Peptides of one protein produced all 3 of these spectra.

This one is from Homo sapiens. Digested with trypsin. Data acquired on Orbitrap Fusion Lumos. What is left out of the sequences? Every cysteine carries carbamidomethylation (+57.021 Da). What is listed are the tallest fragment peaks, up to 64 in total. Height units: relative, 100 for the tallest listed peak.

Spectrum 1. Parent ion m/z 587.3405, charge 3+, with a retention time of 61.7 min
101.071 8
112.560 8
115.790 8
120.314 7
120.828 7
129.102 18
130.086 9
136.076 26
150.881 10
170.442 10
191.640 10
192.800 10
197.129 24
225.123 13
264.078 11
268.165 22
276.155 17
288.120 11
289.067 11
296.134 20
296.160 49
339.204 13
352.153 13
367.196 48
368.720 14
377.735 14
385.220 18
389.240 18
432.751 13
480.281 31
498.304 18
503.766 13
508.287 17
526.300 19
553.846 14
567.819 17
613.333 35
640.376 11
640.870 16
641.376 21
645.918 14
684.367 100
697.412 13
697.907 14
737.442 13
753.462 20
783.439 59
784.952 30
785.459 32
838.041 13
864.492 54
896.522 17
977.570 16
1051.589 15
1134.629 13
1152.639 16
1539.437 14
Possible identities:
1. [Gln->pyro-Glu]-QLAALKQQLVASHLEK [firm]
Interpreted peaks:
| m/z | ion |
|---|---|
| 101.071 | immonium Q |
| 129.102 | y1-18 |
| 130.086 | y1-17 |
| 197.129 | a2 |
| 225.123 | b2 |
| 268.165 | a3 |
| 276.155 | y2 |
| 296.134 | internal ASH |
| 296.160 | b3 |
| 339.204 | a4 |
| 367.196 | b4 |
| 368.720 | b7(2+) |
| 385.220 | internal KQQ |
| 389.240 | y3 |
| 432.751 | b8(2+) |
| 480.281 | b5 |
| 498.304 | internal LKQQ |
| 508.287 | y4-18 |
| 526.300 | y4 |
| 567.819 | y10-18(2+) |
| 613.333 | y5 |
| 640.870 | y11(2+) |
| 641.376 | y11(2+)+i |
| 684.367 | y6 |
| 697.412 | y12(2+) |
| 783.439 | y7 |
| 864.492 | b8 |
| 896.522 | y8 |
| 977.570 | b9 |
| 1134.629 | y10-18 |
| 1152.639 | y10 |

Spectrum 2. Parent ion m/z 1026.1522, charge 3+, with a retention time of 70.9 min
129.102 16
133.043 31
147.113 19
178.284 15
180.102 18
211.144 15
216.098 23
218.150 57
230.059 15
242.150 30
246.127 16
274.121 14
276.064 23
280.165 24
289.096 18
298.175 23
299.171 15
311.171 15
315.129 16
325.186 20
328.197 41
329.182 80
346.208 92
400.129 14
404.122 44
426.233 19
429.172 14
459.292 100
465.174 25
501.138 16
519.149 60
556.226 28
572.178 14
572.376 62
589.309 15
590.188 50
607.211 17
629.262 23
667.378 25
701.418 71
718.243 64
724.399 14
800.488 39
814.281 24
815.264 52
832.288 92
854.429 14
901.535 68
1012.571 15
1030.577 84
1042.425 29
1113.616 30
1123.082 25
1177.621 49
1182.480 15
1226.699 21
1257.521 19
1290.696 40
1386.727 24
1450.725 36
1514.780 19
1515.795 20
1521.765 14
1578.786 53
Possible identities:
1. CDQDAQNPLSAGLQGACLM[Oxidation]ETVELLQAK [firm]
Interpreted peaks:
| m/z | ion |
|---|---|
| 129.102 | y1-18 |
| 133.043 | a1 |
| 147.113 | y1 |
| 211.144 | internal PL |
| 216.098 | internal SAG |
| 218.150 | y2 |
| 242.150 | internal LQ |
| 246.127 | internal CL-28 |
| 274.121 | internal CL |
| 276.064 | b2 |
| 280.165 | internal PLS-18 |
| 289.096 | internal GAC |
| 298.175 | internal PLS |
| 299.171 | internal GLQ |
| 315.129 | internal QDA |
| 325.186 | internal NPL |
| 328.197 | y3-18 |
| 329.182 | y3-17 |
| 346.208 | y3 |
| 404.122 | b3 |
| 426.233 | internal PLSAG |
| 429.172 | internal DAQN |
| 459.292 | y4 |
| 501.138 | b4-18 |
| 519.149 | b4 |
| 572.178 | b5-18 |
| 572.376 | y5 |
| 589.309 | y10(2+) |
| 590.188 | b5 |
| 701.418 | y6 |
| 718.243 | b6 |
| 800.488 | y7 |
| 814.281 | b7-18 |
| 815.264 | b7-17 |
| 832.288 | b7 |
| 901.535 | y8 |
| 1012.571 | y9-18 |
| 1030.577 | y9 |
| 1042.425 | b9 |
| 1113.616 | y10-64 |
| 1123.082 | y21(2+) |
| 1177.621 | y10 |
| 1182.480 | b11-18 |
| 1226.699 | y11-64 |
| 1257.521 | b12 |
| 1290.696 | y11 |
| 1386.727 | y12-64 |
| 1450.725 | y12 |
| 1514.780 | y14-64 |
| 1515.795 | y14-64+i |
| 1521.765 | y13 |
| 1578.786 | y14 |

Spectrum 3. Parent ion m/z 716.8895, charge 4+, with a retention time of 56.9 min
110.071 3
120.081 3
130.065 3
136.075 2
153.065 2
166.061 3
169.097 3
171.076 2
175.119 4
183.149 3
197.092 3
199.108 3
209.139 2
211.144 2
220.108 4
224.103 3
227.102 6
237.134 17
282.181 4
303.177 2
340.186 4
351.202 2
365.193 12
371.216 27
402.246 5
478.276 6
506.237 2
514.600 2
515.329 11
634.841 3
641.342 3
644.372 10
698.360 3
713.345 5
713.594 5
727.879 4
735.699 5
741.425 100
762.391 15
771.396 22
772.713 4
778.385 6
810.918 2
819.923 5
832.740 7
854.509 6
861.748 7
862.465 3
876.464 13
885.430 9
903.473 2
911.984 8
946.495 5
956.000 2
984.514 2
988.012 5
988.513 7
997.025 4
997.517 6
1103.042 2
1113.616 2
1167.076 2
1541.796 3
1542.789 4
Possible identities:
1. VHQLYETIQRWSPIASTLPELVQR [firm]
Interpreted peaks:
| m/z | ion |
|---|---|
| 110.071 | immonium H |
| 136.075 | immonium Y |
| 175.119 | y1 |
| 183.149 | internal PI-28 |
| 199.108 | internal PE-28 |
| 209.139 | a2 |
| 211.144 | internal PI |
| 227.102 | internal PE |
| 237.134 | b2 |
| 282.181 | internal PIA |
| 303.177 | y2 |
| 340.186 | internal LPE |
| 365.193 | b3 |
| 371.216 | y6(2+) |
| 402.246 | y3 |
| 478.276 | b4 |
| 514.600 | b12(3+) |
| 515.329 | y4 |
| 634.841 | b10(2+) |
| 641.342 | b5 |
| 644.372 | y5 |
| 727.879 | b11(2+) |
| 741.425 | y6 |
| 762.391 | b12-18(2+) |
| 771.396 | b12(2+) |
| 810.918 | b13-18(2+) |
| 819.923 | b13(2+) |
| 854.509 | y7 |
| 876.464 | b14(2+) |
| 903.473 | b15-17(2+) |
| 911.984 | b15(2+) |
| 946.495 | b16-18(2+) |
| 984.514 | b8 |
| 997.025 | b17-18(2+) |
| 997.517 | b17-17(2+) |
| 1113.616 | y10 |
| 1541.796 | b12 |
| 1542.789 | b12+i |

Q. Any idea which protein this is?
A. Dynactin subunit 2 (DCTN2, Q13561).

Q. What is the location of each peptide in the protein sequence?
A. QLAALKQQLVASHLEK (141-156), CDQDAQNPLSAGLQGACLMETVELLQAK (240-267), VHQLYETIQRWSPIASTLPELVQR (309-332).

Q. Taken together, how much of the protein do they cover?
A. 68 of 401 amino acid residues (17%).